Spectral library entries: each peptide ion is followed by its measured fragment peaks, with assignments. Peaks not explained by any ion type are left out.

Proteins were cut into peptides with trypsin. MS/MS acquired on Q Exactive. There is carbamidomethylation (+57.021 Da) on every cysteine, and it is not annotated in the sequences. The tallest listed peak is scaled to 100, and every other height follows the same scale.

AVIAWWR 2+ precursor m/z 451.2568
143.118 / 100% (a2)
731.401 / 97% (y5)
618.316 / 92% (y4)
547.279 / 46% (y3)
159.092 / 44% (immonium W)
171.113 / 40% (b2)
175.119 / 36% (y1)
344.173 / 20% (y2-NH3)
361.197 / 14% (y2)
530.252 / 12% (y3-NH3)
157.134 / 8% (internal IA-CO)
258.124 / 6% (internal AW)
158.093 / 5% (y1-NH3)
185.129 / 4% (internal IA)
284.196 / 3% (b3)
Probability: 0.99

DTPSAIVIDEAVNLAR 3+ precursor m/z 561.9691
887.459 / 100% (y8)
572.352 / 79% (y5)
643.389 / 77% (y6)
473.284 / 76% (y4)
1000.543 / 61% (y9)
772.432 / 57% (y7)
1099.611 / 42% (y10)
369.214 / 38% (internal PSAI)
468.282 / 38% (internal PSAIV)
256.129 / 36% (internal PSA)
189.087 / 30% (a2)
238.119 / 26% (internal PSA-H2O)
175.119 / 22% (y1)
454.194 / 19% (b5-H2O)
217.082 / 19% (b2)
245.077 / 17% (internal DE)
567.278 / 17% (b6-H2O)
359.241 / 15% (y3)
200.140 / 13% (internal NL-CO)
456.257 / 13% (y4-NH3)
246.156 / 11% (y2)
666.345 / 11% (b7-H2O)
585.289 / 10% (b6)
754.417 / 10% (y7-H2O)
1212.694 / 10% (y11)
167.082 / 10% (internal PS-H2O)
185.093 / 8% (internal PS)
185.165 / 8% (internal IV-CO)
229.119 / 8% (internal ID)
316.114 / 8% (internal DEA)
581.367 / 7% (internal PSAIVI)
472.204 / 7% (b5)
185.129 / 6% (internal AI)
328.187 / 6% (internal VID)
228.135 / 5% (internal NL)
213.160 / 5% (internal IV)
870.436 / 5% (y8-NH3)
555.325 / 4% (y5-NH3)
214.119 / 4% (internal VN)
1370.762 / 3% (y13)
Probability: 0.99

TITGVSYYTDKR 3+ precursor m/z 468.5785
187.145 / 100% (a2)
932.447 / 56% (y7)
303.214 / 51% (y2)
682.353 / 26% (y5)
136.076 / 26% (immonium Y)
175.119 / 17% (y1)
845.416 / 17% (y6)
159.077 / 15% (internal TG)
129.103 / 14% (internal GV-CO)
215.140 / 13% (b2)
223.108 / 12% (internal SY-CO)
519.289 / 11% (y4)
327.167 / 4% (internal TDK-H2O)
258.145 / 4% (internal TGV)
187.110 / 3% (internal VS)
157.098 / 3% (internal GV)
251.102 / 3% (internal SY)
286.187 / 3% (y2-NH3)
418.242 / 3% (y3)
341.680 / 2% (y5++)
345.178 / 2% (internal TDK)
665.331 / 2% (y5-NH3)
159.113 / 2% (internal VS-CO)
915.416 / 2% (y7-NH3)
401.215 / 1% (y3-NH3)
423.212 / 1% (y6++)
914.438 / 1% (y7-H2O)
240.134 / 1% (internal TGV-H2O)
502.266 / 1% (y4-NH3)
Probability: 0.99

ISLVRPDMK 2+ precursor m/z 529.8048
945.517 / 100% (y8)
129.102 / 73% (y1-H2O)
130.086 / 72% (y1-NH3)
781.456 / 67% (b7)
147.112 / 64% (y1)
278.153 / 41% (y2)
201.123 / 27% (b2)
858.479 / 26% (y7)
173.128 / 25% (a2)
745.396 / 14% (y6)
456.291 / 10% (internal SLVR)
104.053 / 10% (immonium M)
490.233 / 8% (y4)
296.196 / 7% (b3-H2O)
213.086 / 5% (internal PD)
472.220 / 4% (y4-H2O)
468.256 / 4% (internal VRPD)
393.180 / 4% (y3)
101.108 / 3% (immonium K)
629.307 / 3% (y5-NH3)
Probability: 0.99